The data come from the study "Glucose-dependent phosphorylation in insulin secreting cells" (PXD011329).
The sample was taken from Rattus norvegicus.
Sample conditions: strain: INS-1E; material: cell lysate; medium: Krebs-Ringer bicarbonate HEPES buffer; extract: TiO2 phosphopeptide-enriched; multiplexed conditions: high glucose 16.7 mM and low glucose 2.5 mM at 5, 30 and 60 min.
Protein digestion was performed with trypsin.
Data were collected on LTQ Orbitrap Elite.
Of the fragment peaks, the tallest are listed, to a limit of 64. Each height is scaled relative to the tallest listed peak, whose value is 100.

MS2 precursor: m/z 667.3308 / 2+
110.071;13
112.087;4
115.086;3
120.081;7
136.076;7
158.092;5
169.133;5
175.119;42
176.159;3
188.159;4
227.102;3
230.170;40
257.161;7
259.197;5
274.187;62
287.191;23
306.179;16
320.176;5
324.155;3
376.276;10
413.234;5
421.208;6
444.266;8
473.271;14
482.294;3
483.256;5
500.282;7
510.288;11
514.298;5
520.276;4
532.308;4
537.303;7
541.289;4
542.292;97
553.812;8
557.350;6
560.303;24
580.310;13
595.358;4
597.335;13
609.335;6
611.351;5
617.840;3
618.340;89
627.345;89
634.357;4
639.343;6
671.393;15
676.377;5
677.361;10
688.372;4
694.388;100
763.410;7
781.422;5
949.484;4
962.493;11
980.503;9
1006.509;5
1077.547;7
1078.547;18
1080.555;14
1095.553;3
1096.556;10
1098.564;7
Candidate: [+229.1629]-GWS[+79.9663]PPPEVR (99%)
Calculated monoisotopic mass: 1332.6430 Da
Error: +3.0 ppm
Matched intensity: 62%
Bond coverage: 7 of 8
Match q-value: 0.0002
Protein match: Propionate--CoA ligase (Acss2, A0A8I6GJ11)
Protein positions: 42-50
Protein's organism: Rattus norvegicus
Precursor neutral mass: 1332.647 Da
Residues whose order the peaks leave open: P6-E7
Interpreted peaks:
112.087,R-NH3 immonium
158.092,y1-NH3
175.119,y1
227.102,internal PE
230.170,whole tag
257.161,y2-NH3
259.197,a1
274.187,y2
287.191,b1
324.155,internal PPE
421.208,internal PPPE
473.271,b2
483.256,y4-NH3
500.282,y4
520.276,internal PPPEV
542.292,b3-H3PO4
580.310,y5-NH3
597.335,y5
618.340,prec-H3PO4++
639.343,b4-H3PO4
676.377,y6-H2O
677.361,y6-NH3
694.388,y6
763.410,y7-H3PO4
949.484,y8-H3PO4
962.493,b7-H3PO4